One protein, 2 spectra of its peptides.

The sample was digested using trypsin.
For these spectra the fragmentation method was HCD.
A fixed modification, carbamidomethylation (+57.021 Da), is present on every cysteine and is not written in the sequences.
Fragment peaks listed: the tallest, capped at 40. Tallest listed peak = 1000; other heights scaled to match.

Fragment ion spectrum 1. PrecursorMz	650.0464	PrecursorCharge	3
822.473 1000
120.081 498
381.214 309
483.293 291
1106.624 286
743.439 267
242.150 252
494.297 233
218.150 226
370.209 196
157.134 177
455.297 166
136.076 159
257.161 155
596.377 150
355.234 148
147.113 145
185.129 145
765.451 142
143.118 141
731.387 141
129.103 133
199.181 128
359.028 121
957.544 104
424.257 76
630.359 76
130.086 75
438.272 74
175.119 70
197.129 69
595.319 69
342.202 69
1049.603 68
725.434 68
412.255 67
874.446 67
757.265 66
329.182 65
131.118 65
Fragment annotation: 147.113 (y(1)); 218.150 (y(2)); 381.214 (y(3)); 494.297 (y(4)); 765.451 (y(7)); 822.473 (y(8)); 1049.603 (y(11)); 1106.624 (y(12)); 185.129 (b(2)); 242.150 (b(3)); 370.209 (b(5)); 483.293 (b(6)); 596.377 (b(7)); 743.439 (b(8)); 129.103 (y(1)-H2O); 130.086 (y(1)-NH3); 725.434 (b(8)-H2O); 157.134 (a(2)); 455.297 (a(6)); 329.182 (internal-IGGT); 355.234 (internal-AGLL); 120.081 (imm. F); 136.076 (imm. Y)
Proposed sequence: IAGAGLLFVGGGIGGTILYAK (prob. 0.99)

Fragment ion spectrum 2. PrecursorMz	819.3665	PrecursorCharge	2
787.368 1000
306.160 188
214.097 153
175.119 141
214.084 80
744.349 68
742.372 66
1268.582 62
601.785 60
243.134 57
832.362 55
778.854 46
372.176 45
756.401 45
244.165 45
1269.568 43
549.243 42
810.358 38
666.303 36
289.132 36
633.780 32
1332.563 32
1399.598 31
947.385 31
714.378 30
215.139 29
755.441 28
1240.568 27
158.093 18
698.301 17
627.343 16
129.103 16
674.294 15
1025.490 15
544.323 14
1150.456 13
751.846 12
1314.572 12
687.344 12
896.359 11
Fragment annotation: 175.119 (y(1)); 306.160 (y(2)); 549.243 (y(4)); 896.359 (y(7)); 633.780 (y(10)²⁺); 698.301 (y(11)²⁺); 243.134 (b(2)); 372.176 (b(3)); 627.343 (b(5)); 742.372 (b(6)); 1332.563 (b(11)); 158.093 (y(1)-NH3); 289.132 (y(2)-NH3); 832.362 (y(7)-CH4SO); 947.385 (y(8)-CH4SO); 1150.456 (y(9)-NH3); 601.785 (y(10)-CH4SO²⁺); 666.303 (y(11)-CH4SO²⁺); 1025.490 (b(9)-CH4SO); 1314.572 (b(11)-H2O); 215.139 (a(2)); 714.378 (a(6)); 787.368 (parent-CH4SO²⁺); 810.358 (parent-H2O²⁺)
Proposed sequence: IEEVRDAM(ox)ENEMR (prob. 0.99)

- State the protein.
  MICOS complex subunit MIC60 (IMMT, Q16891, Homo sapiens).

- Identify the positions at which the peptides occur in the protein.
  IAGAGLLFVGGGIGGTILYAK (46-66), IEEVRDAMENEMR (468-480).

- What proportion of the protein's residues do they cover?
  34 of 758 residues; coverage 4%.